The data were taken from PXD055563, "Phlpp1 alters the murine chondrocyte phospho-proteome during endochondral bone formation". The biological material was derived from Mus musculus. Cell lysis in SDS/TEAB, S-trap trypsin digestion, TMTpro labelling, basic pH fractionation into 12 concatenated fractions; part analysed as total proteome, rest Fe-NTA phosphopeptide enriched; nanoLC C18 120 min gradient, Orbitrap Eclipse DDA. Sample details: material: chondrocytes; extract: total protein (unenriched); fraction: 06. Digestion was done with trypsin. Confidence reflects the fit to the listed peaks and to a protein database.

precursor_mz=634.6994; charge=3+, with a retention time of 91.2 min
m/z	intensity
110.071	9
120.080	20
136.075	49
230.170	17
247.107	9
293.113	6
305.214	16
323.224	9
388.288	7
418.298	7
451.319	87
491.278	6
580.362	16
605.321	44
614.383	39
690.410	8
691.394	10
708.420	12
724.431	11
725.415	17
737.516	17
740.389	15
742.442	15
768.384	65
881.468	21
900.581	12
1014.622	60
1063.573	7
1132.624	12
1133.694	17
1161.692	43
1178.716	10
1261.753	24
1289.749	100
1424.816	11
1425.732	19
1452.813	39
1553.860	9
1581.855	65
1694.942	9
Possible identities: {"[TMTpro]-GENYILSLQEK[TMTpro]": "99%"}
Formula: C73[13C]14H142N16[15N]4O26
Matched intensity: 37%
Bonds covered: 7 of 10
Neutral mass: 1901.076 Da
Order taken from the database: G1-E2, L6-L8
Annotated peaks: 451.319 y1 | 580.362 y2 | 708.420 y3 | 491.278 b2 | 605.321 b3 | 768.384 b4 | 881.468 b5 | 690.410 y3-H2O | 691.394 y3-NH3 | 1063.573 b7-H2O | 740.389 a4 | 136.075 imm. Y | 305.214 whole tag